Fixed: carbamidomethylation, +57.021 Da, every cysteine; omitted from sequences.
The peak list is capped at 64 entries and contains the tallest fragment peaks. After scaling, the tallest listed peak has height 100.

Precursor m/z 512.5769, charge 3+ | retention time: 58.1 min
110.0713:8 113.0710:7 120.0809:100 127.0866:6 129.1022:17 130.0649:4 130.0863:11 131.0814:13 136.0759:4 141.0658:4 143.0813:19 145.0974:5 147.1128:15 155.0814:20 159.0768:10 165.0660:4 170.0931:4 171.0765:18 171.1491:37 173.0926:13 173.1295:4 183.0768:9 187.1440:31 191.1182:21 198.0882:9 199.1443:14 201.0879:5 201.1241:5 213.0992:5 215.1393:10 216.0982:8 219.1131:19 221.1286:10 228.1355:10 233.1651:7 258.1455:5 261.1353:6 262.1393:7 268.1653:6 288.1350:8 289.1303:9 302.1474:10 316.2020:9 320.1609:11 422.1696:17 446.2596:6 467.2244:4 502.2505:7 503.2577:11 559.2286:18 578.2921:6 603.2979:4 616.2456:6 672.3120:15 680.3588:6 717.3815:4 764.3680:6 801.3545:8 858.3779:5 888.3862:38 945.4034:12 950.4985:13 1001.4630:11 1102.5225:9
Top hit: none found

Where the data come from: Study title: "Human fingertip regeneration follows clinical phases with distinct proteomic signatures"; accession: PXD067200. The biological source of the sample is Homo sapiens. Sample details: material: wound fluid; clinical group: fingertip amputation wound; treatment: silicone finger cap. Protease used: trypsin. The experiment used Q Exactive HF as its mass spectrometer.